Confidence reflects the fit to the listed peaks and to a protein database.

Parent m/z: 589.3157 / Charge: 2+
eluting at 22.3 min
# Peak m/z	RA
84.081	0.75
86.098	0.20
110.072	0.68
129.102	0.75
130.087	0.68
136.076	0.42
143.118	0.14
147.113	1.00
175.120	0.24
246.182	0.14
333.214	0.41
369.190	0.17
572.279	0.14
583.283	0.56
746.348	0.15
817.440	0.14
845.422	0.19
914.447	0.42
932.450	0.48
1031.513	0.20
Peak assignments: 147.113 y1 +K, 246.182 y2 +V, 333.214 y3 +S, 369.190 b3 +RPD, 583.283 b5 +VD, 746.348 b6 +Y, 845.422 b7 +V, 932.450 b8 +S, 1031.513 b9 +V, 129.102 y1-H2O, 130.087 y1-NH3, 914.447 b8-H2O, 84.081 imm. K-NH3, 136.076 imm. Y
Leading candidate: RPDVDYVSVK
Match confidence: 0.99
Alternative assignments: n/a
Modifications: none
Chemical formula: C52H84N14O17
Bond coverage: 6 of 9
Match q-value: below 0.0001
Precursor neutral mass: 1176.617 Da
Order not shown by the fragments: R1-D3, V4-D5

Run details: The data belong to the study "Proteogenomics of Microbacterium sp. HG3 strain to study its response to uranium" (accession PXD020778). The sample was prepared from Microbacterium sp. Sample conditions: strain: HG3. Protein cleavage by trypsin. Which instrument? Q Exactive HF.